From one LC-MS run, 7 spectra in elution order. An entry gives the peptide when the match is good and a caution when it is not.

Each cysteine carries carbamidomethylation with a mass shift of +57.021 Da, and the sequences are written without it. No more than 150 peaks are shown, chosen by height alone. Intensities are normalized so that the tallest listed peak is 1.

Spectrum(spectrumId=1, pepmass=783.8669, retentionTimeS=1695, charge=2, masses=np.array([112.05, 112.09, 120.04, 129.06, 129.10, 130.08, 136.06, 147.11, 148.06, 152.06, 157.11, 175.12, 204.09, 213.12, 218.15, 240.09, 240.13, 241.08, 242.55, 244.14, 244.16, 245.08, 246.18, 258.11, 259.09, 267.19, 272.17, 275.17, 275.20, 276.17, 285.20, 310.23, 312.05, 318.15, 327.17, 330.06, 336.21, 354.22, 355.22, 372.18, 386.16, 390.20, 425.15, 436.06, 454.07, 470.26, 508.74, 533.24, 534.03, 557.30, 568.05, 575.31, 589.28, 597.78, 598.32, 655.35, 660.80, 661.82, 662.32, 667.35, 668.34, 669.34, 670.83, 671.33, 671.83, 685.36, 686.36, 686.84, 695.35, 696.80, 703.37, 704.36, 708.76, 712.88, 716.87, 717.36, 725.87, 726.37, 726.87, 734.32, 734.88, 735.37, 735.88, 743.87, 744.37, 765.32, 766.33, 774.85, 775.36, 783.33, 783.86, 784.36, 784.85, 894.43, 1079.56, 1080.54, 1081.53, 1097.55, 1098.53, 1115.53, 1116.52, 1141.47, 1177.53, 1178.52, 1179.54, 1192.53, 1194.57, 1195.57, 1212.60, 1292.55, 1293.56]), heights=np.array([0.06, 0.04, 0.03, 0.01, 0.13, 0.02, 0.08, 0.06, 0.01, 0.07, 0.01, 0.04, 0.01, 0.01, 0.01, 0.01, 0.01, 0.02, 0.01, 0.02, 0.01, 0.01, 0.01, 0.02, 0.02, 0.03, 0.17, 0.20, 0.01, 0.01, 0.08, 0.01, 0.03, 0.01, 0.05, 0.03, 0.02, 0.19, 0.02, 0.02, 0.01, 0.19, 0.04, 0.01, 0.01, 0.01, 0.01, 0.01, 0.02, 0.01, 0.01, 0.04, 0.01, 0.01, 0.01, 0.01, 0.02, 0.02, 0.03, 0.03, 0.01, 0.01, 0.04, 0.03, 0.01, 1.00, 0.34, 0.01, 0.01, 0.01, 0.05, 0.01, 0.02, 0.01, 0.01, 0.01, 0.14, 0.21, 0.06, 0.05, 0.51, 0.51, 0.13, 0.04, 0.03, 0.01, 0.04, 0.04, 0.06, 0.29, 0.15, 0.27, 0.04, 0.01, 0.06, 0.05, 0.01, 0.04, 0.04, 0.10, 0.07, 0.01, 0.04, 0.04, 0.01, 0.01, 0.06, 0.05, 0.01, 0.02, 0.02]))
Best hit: no reliable match
Precursor neutral mass: 1565.719 Da

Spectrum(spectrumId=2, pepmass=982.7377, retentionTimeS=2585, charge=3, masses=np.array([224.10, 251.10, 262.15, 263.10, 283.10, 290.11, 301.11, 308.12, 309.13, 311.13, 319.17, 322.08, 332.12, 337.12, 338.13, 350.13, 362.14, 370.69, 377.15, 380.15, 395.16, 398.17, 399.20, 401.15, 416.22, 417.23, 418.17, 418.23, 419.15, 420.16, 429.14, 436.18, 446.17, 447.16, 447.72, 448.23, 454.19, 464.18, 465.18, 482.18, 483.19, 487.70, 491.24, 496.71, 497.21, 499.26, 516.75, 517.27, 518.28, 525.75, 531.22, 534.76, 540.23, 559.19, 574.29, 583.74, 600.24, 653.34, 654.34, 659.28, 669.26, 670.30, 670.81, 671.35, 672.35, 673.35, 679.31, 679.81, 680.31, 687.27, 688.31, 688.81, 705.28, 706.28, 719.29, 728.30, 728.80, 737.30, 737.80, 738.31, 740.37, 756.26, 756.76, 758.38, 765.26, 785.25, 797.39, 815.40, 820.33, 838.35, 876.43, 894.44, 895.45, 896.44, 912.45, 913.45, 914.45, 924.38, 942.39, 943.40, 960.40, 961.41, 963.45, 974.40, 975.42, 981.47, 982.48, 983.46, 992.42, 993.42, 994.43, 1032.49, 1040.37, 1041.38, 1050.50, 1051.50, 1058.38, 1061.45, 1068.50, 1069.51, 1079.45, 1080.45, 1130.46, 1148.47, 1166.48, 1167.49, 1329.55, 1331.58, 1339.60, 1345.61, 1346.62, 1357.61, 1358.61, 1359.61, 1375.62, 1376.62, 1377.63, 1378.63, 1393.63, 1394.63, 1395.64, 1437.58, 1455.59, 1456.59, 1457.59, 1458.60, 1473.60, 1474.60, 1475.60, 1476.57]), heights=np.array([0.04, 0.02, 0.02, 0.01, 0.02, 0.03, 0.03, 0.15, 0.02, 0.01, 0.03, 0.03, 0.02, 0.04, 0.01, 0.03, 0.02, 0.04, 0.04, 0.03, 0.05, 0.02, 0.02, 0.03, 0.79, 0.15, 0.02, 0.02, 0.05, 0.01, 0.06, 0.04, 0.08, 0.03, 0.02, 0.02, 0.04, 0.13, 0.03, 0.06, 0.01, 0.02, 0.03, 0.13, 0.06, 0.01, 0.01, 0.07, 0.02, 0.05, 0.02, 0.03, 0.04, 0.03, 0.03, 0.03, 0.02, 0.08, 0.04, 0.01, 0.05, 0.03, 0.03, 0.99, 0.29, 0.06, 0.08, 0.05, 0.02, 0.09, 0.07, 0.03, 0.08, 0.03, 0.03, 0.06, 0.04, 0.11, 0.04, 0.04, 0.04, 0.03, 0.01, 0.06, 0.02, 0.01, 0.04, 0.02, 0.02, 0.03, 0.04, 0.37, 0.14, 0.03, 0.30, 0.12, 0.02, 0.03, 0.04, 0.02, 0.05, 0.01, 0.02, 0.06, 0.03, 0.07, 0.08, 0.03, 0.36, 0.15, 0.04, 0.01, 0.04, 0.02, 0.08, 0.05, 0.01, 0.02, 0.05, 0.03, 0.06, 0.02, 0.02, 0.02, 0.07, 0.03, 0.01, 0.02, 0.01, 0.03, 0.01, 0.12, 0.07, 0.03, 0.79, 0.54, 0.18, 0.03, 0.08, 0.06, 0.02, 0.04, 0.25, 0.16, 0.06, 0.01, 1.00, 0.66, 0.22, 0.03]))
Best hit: no confident match
Precursor neutral mass: 2945.191 Da

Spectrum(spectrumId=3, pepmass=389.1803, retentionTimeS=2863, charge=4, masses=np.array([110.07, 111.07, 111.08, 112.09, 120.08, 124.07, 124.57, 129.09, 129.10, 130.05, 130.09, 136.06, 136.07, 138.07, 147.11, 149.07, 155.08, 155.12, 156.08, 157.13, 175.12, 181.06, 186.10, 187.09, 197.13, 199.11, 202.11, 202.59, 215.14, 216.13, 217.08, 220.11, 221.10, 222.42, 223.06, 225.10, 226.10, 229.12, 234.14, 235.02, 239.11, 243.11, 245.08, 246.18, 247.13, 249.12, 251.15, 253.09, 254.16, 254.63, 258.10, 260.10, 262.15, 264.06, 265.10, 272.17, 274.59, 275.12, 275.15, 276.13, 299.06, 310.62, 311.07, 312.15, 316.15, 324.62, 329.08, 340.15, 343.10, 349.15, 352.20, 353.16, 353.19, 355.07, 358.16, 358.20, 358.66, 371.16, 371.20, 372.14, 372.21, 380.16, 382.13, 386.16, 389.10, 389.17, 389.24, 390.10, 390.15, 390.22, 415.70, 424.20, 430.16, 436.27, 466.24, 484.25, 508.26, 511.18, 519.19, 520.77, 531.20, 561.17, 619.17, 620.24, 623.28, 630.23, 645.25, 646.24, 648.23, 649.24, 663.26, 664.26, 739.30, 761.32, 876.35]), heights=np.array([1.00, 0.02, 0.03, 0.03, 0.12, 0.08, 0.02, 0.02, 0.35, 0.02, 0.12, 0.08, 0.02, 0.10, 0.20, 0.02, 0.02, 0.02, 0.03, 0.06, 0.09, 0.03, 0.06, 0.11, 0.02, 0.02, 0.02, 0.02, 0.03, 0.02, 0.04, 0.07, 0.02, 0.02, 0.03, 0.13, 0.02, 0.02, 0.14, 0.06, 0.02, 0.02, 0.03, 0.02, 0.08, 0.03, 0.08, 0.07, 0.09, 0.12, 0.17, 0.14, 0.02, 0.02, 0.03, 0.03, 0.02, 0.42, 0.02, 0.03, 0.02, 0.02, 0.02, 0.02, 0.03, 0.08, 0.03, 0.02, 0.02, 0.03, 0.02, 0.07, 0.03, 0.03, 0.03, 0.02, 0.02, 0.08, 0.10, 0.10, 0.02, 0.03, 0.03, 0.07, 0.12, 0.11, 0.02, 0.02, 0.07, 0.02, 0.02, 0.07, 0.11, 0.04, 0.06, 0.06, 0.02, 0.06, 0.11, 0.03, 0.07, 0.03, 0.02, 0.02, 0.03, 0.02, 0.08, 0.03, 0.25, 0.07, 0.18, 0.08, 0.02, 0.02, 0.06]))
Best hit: HTLS[+79.9663]MLLCFHSK (prob. 30%)
Precursor neutral mass: 1552.692 Da
Explained peaks: H immonium = 110.07, H immonium M+1 = 111.07, F immonium = 120.08, y1-H2O = 129.10, y1-NH3 = 130.09, y1 = 147.11, y3++ = 186.10, y2-H2O = 216.13, b2-H2O = 221.10, y2 = 234.14, b2 = 239.11, b4++ = 260.10, b3 = 352.20, y3-H2O = 353.19, y3 = 371.20, y3 M+1 = 372.21, int(TLS[+79.9663]) = 382.13, b4 = 519.19

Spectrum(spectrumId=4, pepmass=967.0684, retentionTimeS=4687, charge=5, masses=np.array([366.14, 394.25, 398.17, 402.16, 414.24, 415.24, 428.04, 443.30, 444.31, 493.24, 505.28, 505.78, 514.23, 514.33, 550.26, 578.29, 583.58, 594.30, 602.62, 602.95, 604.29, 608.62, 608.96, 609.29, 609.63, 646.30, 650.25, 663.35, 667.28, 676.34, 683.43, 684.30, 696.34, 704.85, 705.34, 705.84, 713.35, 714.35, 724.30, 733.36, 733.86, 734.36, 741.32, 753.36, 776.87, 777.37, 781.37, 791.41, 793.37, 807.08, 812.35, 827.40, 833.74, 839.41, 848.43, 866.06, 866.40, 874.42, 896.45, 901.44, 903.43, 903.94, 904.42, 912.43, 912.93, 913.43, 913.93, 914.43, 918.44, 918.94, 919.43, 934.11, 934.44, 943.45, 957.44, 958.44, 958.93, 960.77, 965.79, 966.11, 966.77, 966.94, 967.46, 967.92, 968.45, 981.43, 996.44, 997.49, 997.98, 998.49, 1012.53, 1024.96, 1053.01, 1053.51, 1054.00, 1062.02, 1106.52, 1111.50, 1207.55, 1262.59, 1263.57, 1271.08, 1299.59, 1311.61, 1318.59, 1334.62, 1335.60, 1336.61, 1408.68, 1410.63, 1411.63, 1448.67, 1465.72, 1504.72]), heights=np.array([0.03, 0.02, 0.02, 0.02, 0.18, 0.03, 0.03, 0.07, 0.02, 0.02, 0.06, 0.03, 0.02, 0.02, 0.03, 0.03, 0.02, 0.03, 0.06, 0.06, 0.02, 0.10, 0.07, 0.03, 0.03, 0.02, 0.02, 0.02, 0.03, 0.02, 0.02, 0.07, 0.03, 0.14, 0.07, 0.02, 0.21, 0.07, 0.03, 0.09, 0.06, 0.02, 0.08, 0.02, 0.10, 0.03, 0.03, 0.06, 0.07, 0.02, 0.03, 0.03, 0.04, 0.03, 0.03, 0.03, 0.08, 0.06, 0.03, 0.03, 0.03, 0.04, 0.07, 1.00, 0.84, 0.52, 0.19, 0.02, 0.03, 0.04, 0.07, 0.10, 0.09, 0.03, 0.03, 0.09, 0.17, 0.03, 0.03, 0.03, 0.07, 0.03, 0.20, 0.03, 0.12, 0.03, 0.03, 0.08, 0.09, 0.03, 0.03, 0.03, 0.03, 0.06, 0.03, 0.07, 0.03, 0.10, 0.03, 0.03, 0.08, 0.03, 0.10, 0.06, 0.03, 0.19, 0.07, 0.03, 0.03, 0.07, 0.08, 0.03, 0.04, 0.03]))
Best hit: no peptide assigned
Precursor neutral mass: 4830.306 Da

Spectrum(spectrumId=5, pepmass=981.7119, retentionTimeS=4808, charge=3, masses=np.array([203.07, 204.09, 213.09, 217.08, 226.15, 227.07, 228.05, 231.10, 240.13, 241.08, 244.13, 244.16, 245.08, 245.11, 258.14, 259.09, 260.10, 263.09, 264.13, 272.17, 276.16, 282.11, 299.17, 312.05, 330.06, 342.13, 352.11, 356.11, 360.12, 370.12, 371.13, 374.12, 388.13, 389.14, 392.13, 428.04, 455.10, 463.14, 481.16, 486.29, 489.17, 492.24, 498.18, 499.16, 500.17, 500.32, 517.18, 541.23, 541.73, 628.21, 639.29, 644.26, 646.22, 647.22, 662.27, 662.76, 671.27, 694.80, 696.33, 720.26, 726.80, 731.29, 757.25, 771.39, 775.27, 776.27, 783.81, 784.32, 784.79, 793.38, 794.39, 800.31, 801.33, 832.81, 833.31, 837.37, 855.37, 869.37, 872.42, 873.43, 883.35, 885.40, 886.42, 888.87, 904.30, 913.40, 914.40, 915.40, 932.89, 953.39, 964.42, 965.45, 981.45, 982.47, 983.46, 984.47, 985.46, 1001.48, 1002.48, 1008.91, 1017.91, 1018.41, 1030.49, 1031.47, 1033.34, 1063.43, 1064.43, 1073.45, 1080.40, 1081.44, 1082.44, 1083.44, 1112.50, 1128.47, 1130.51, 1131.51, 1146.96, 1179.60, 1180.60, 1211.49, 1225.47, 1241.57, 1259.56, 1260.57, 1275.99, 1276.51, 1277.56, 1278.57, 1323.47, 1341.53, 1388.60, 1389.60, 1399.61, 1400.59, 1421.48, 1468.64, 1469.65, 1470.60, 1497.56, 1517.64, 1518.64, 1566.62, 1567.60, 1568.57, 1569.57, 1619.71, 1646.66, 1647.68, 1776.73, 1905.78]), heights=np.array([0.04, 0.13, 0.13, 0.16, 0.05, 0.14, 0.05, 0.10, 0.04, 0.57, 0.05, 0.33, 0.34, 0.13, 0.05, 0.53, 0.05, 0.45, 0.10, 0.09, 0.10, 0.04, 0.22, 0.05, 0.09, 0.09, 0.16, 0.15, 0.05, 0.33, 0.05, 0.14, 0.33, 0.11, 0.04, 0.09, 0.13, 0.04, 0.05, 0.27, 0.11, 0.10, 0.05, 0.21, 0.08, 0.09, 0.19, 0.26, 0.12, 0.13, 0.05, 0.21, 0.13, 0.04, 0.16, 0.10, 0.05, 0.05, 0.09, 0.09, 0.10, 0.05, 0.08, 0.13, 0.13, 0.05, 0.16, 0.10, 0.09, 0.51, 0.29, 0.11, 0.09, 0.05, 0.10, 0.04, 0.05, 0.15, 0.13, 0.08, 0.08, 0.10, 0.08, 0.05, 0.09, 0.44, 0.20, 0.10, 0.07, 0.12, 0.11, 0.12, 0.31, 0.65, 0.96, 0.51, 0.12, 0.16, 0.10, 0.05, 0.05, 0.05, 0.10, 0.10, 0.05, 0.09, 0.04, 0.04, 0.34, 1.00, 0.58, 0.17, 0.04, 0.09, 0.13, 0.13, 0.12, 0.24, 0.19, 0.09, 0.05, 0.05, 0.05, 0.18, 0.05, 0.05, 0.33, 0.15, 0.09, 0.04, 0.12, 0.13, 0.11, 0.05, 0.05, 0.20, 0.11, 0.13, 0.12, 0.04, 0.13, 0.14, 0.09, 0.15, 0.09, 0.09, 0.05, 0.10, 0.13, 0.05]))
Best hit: unassigned
Precursor neutral mass: 2942.114 Da

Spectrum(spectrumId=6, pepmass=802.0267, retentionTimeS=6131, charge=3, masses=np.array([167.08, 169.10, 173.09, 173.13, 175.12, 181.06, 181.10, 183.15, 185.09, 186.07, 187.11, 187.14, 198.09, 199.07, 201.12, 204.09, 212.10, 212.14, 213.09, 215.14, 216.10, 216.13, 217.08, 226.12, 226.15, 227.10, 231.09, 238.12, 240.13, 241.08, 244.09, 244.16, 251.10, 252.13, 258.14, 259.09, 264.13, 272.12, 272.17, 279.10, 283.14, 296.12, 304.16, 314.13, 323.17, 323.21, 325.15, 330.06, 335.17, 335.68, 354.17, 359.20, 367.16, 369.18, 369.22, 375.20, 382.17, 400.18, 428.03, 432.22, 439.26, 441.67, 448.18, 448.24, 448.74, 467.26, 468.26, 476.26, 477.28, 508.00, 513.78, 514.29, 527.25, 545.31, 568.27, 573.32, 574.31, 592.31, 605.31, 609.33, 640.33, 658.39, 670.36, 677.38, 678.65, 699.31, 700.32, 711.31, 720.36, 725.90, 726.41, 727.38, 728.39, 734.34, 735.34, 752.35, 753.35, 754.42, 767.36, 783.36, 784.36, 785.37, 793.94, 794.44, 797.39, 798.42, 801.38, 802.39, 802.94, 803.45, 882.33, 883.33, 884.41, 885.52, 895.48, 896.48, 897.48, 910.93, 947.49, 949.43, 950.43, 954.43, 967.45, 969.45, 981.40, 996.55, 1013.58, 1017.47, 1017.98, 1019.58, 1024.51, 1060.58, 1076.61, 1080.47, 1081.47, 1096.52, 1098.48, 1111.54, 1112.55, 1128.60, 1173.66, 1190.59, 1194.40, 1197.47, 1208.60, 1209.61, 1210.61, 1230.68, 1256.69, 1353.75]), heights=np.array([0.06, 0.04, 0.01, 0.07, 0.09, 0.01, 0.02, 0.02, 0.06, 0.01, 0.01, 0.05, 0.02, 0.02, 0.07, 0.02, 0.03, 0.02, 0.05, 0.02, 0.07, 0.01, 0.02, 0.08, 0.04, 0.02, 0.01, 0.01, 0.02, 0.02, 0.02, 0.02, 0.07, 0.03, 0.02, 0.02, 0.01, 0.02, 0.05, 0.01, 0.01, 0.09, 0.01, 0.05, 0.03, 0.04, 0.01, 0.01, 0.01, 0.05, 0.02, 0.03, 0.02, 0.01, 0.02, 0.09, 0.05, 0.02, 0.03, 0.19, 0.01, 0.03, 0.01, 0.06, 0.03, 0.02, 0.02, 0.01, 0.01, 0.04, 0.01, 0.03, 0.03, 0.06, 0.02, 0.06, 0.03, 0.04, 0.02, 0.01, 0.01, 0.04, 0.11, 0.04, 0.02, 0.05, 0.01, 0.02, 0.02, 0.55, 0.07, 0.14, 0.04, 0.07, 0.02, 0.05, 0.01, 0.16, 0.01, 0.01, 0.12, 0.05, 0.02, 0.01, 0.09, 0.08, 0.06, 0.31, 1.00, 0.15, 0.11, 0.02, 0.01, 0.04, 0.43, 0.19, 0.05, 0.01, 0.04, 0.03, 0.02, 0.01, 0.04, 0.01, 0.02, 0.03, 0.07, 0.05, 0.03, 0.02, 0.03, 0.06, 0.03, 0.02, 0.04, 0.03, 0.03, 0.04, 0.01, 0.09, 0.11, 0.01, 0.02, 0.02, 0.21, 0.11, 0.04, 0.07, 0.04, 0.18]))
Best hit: unassigned
Precursor neutral mass: 2403.058 Da

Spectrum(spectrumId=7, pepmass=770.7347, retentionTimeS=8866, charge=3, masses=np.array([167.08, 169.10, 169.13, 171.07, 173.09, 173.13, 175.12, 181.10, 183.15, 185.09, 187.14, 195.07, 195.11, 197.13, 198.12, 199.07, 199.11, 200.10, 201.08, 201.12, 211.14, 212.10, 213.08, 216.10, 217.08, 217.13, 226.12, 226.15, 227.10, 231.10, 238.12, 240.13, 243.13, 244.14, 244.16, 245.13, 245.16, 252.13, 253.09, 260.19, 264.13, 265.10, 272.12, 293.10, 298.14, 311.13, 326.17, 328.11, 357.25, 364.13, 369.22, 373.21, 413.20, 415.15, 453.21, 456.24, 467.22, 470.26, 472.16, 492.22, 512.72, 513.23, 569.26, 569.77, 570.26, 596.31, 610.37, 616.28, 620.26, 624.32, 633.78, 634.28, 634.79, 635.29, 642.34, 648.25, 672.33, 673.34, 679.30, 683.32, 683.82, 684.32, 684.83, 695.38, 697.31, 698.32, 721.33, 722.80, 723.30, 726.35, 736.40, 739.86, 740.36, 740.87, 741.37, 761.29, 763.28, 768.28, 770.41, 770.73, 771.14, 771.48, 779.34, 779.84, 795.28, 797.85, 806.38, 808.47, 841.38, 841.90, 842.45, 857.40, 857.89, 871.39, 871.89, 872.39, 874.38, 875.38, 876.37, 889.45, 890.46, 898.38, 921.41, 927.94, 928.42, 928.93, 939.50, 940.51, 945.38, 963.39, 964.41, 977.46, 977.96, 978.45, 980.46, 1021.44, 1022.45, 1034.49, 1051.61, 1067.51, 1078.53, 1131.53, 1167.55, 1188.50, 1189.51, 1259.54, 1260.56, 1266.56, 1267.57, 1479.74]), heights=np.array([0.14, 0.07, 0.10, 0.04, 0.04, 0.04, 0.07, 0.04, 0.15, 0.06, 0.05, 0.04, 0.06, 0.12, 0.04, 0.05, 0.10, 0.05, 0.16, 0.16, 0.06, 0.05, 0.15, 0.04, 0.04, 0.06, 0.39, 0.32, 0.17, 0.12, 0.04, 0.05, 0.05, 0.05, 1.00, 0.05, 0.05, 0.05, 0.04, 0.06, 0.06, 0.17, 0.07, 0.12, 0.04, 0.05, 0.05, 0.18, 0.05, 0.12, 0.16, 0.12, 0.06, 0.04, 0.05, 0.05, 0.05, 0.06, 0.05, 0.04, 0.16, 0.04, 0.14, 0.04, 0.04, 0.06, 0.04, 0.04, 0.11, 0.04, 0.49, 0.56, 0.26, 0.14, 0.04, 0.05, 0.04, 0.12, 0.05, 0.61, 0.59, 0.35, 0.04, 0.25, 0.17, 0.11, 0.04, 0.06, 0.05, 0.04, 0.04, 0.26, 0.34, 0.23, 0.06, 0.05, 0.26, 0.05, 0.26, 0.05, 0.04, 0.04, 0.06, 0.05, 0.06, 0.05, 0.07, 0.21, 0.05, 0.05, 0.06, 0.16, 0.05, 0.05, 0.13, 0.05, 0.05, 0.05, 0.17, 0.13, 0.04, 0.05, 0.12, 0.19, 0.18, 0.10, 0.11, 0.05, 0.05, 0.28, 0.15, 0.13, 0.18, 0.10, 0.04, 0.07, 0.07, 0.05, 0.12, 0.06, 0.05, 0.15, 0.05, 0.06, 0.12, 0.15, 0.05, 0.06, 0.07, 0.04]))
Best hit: no peptide assigned
Precursor neutral mass: 2309.182 Da

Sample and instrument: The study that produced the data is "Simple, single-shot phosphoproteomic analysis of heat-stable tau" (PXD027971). Species listed for the study: Macaca mulatta and Rattus norvegicus. The study develops an antibody-free, single-shot LC-MS/MS method to profile phosphorylation across the whole heat-stable tau protein, first in young versus aged rat frontal cortex and then in rhesus macaque prefrontal cortex. Macaques of different ages, young (<18 years) and aged (>18 years), including an aged animal with known low tau phosphorylation, were analysed. Each sample was run as total lysate and after TiO2 phosphopeptide enrichment, using either DTT or TCEP reduction. Protein cleavage by trypsin. MS used: Q Exactive.